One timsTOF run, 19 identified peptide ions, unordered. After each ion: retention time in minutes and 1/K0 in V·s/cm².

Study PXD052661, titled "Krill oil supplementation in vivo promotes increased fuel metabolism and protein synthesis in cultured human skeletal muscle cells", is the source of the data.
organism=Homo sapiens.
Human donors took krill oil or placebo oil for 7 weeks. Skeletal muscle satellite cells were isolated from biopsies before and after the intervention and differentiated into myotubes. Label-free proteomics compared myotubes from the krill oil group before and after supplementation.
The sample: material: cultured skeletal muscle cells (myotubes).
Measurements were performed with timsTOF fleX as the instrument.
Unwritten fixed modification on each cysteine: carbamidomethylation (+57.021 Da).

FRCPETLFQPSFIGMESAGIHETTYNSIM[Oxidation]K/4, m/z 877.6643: 40.6 min, 1/K0 0.973
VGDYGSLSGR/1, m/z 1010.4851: 12.7 min, 1/K0 1.275
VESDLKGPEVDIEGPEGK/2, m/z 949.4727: 22.8 min, 1/K0 1.017
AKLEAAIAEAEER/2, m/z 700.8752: 18.5 min, 1/K0 0.909
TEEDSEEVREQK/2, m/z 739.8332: 2.5 min, 1/K0 0.914
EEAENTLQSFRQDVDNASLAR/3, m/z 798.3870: 32.6 min, 1/K0 0.931
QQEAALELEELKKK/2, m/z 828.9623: 17.4 min, 1/K0 1.027
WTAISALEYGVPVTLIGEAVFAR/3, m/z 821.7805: 63.1 min, 1/K0 0.989
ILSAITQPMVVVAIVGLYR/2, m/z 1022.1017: 60.5 min, 1/K0 1.120
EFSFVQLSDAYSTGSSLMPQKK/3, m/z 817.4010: 42.1 min, 1/K0 0.953
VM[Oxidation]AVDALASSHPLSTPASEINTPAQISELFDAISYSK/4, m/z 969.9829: 56.1 min, 1/K0 0.900
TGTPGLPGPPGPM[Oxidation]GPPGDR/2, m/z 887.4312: 24.9 min, 1/K0 0.969
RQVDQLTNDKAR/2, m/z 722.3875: 7.1 min, 1/K0 0.855
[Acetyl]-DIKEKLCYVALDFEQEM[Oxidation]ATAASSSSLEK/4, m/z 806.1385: 55.0 min, 1/K0 0.893
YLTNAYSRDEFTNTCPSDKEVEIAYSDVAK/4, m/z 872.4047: 30.7 min, 1/K0 0.966
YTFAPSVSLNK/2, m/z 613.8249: 27.2 min, 1/K0 0.854
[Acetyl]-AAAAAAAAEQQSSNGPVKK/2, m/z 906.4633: 19.5 min, 1/K0 1.088
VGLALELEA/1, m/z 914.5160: 42.7 min, 1/K0 1.268
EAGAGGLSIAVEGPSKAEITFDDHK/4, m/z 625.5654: 30.5 min, 1/K0 0.860